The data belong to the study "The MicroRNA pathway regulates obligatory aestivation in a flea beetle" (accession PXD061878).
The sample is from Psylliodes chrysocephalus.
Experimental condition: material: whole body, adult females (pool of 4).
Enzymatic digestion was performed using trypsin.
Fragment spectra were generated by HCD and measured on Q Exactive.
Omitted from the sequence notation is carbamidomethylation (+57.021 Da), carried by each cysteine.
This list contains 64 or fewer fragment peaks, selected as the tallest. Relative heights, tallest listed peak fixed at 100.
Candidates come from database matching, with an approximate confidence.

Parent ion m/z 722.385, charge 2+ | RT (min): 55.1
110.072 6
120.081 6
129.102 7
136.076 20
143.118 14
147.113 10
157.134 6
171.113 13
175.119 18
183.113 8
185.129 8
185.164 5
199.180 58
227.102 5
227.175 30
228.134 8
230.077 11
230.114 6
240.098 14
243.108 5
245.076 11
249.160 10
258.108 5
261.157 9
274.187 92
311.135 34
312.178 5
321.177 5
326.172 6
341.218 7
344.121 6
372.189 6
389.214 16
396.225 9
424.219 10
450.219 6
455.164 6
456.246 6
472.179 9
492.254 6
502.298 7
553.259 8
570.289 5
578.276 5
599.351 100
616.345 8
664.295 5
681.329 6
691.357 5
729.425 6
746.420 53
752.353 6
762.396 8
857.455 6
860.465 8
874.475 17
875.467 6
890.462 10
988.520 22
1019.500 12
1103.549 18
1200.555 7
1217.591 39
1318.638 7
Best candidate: LLNDNQFPLDVR
Confidence: secure, 99%
Competing matches: none
Modified residues: none | Molecular formula: C64H102N18O20 | Matched intensity: 63% | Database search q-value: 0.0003 | From protein: PPPDE domain-containing protein (PSYICH_LOCUS9879, A0A9P0GHG8) | Order not shown by the fragments: none
Peak annotations:
120.081 F immonium
175.119 y1
199.180 a2
227.175 b2
228.134 internal-LN
230.077 internal-ND
243.108 internal-NQ
274.187 y2
326.172 internal-PLD
341.218 b3
344.121 internal-NDN
372.189 y3-NH3
389.214 y3
456.246 b4
472.179 internal-NDNQ
502.298 y4
553.259 b5-NH3
570.289 b5
599.351 y5
746.420 y6
857.455 y7-NH3
874.475 y7
988.520 y8
1103.549 y9
1200.555 y10-NH3
1217.591 y10